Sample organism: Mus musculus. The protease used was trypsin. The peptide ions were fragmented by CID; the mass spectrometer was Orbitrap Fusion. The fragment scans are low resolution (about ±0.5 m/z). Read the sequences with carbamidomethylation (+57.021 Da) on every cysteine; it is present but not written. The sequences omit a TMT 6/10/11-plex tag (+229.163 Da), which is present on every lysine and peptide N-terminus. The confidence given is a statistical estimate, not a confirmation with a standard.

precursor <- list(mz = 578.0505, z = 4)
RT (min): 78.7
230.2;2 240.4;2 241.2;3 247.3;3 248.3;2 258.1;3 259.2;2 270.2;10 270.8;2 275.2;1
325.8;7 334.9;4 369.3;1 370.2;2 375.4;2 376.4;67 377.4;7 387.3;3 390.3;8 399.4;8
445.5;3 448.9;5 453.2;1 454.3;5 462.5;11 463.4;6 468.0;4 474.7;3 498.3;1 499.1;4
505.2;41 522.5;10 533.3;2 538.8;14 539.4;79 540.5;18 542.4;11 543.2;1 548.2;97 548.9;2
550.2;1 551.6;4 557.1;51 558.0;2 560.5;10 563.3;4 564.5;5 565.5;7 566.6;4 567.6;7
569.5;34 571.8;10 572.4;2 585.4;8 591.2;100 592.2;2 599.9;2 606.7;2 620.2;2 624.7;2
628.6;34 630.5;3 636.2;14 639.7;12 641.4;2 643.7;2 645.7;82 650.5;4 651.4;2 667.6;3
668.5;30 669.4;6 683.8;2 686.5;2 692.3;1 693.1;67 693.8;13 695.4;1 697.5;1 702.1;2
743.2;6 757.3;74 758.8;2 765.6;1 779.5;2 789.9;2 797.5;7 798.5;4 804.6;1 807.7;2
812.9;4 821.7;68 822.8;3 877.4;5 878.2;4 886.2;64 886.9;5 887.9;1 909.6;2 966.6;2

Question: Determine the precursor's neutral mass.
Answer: 2308.173 Da, obtained as 4 × (m/z − 1.00728).

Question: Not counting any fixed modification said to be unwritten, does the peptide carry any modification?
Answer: No modification to report.

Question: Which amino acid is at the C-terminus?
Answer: K (lysine).

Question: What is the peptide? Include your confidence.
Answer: FNHHMFVLEQEEYK (0.99)

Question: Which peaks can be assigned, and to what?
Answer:
y2²⁺	270.2
y1	376.4
y4²⁺	399.4
b9³⁺	462.5
b10³⁺	505.2
b6²⁺ or y2-NH3	522.5
y2	539.4
y2 isotope	540.5
b11³⁺	548.2
b7²⁺	571.8
b12³⁺	591.2
b8²⁺ or b3	628.6
b13³⁺	645.7
y3-H2O	650.5
y3-H2O isotope	651.4
y3	668.5
y3 isotope	669.4
b9²⁺	693.1
b10²⁺	757.3
y4	797.5
y4 isotope	798.5
b11²⁺	821.7
b12²⁺	886.2

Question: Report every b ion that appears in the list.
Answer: b7, b9, b10, b11, b12 and b13.

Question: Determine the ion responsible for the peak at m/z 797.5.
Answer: The peak at m/z 797.5 comes from y4, that is, the last 4 residues (EEYK), charge 1+.